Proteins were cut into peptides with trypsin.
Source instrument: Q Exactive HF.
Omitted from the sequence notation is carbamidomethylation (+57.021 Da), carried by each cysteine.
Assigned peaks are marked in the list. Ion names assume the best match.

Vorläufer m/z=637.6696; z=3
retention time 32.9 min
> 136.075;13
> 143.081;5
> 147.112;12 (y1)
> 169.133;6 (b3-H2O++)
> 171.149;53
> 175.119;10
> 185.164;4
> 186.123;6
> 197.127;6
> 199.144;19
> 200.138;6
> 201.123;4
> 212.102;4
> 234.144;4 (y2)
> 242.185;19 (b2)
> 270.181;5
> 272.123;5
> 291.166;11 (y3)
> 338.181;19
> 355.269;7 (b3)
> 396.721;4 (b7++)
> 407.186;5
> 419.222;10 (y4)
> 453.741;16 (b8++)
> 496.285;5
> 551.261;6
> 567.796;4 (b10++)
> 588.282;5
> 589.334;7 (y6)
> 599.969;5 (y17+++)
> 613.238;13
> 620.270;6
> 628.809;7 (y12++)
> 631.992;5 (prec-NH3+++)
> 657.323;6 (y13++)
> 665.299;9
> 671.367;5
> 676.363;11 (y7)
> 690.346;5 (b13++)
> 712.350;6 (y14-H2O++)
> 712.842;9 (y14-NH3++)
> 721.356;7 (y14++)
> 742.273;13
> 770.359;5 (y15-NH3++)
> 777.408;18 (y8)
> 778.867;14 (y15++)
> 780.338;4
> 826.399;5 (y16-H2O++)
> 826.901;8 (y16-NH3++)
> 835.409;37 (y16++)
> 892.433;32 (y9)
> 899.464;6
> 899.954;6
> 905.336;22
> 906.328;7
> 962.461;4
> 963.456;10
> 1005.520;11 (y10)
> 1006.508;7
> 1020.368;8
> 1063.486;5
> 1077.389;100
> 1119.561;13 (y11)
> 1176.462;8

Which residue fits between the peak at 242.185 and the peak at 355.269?
Gap 113.084: leucine or isoleucine (L/I), residue mass 113.084.

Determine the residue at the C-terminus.
The residue is lysine (K).

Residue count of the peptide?
Peptide length = 18 residues.

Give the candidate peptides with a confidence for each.
LKIDQGHNIDTSGIQGSK [confident, 99%]